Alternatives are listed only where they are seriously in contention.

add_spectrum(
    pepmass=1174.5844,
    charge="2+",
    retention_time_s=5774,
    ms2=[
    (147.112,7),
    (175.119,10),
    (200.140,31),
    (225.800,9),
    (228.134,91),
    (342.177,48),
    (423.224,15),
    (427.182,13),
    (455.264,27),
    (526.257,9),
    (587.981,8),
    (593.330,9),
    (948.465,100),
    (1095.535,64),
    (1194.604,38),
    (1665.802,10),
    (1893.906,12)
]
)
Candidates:
#1 NLNIVEDDQIVFPEEAVFEK (confidence 99%)
Modified residues: none
Formula: C106H162N24O36
Calculated mass: 2347.1584 Da
Intensity explained: 93%
Order not shown by the fragments: N1-L2, V5-E6, D7-I10, P13-E15, A16-V17, F18-E19
Fragment matches: 147.11 = y(1), 423.22 = y(3), 593.33 = y(5), 948.47 = y(8), 1095.54 = y(9), 1194.60 = y(10), 1665.80 = y(14), 1893.91 = y(16), 228.13 = b(2), 342.18 = b(3), 455.26 = b(4), 200.14 = a(2), 427.18 = int PEEA

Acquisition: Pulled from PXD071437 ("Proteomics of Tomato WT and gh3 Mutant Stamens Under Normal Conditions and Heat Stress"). Biological source: Solanum lycopersicum. Sample conditions: strain: Micro-Tom; material: stamens from 10 mm floral buds. The sample was digested using trypsin. Instrument for these spectra: Q Exactive.